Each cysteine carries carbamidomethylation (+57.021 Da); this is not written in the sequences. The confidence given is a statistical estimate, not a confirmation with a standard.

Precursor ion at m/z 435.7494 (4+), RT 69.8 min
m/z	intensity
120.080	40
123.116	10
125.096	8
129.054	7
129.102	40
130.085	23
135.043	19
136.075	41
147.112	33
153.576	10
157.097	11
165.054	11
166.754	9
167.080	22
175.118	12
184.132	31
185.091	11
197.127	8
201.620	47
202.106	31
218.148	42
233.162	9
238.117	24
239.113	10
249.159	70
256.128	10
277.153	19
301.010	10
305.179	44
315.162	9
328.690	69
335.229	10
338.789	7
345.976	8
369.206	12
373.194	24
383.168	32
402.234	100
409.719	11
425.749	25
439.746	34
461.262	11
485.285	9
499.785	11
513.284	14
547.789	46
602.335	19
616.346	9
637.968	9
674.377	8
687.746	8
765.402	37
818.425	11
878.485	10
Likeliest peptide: YILHTHLFSLLPSAK
Conf.: 99%
Calculated monoisotopic mass: 1738.9770 Da; Share of listed intensity explained: 60%; Protein match: Putative SAM-dependent methyltransferase (NITMOv2_3497, A0A0K2GGA7); Residues: 66-80; Species: Nitrospira moscoviensis; Order not shown by the fragments: Y1-I2, L3-H6, S9-L11
Matched peaks: 120.08 immonium F; 129.10 y1-H2O; 130.09 y1-NH3; 136.08 immonium Y; 147.11 y1; 157.10 PS-CO internal; 167.08 PS-H2O internal; 185.09 PS internal; 201.62 y4++; 218.15 y2; 238.12 PSA-H2O internal; 239.11 HT internal; 249.16 a2; 256.13 PSA internal; 277.15 b2; 305.18 y3; 402.23 y4; 439.75 b7++; 513.28 b8++; 547.79 b9-H2O++; 765.40 b6; 878.49 b7

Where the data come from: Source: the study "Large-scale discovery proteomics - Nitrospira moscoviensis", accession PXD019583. The sample material stems from Nitrospira moscoviensis. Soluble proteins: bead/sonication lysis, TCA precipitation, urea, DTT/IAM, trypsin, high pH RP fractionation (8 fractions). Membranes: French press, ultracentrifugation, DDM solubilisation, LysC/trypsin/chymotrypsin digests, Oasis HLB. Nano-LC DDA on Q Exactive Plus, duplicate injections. Sample conditions: run type: fraction series; strain: M-1; genome: NZ_CP011801.1; material: cells; medium: NOB mineral salts medium with nitrite; setting: membrane bioreactor, steady state; extract: soluble protein fraction, high pH reversed-phase fractionated; fraction: high pH fraction 8. Enzyme used for proteolysis: trypsin.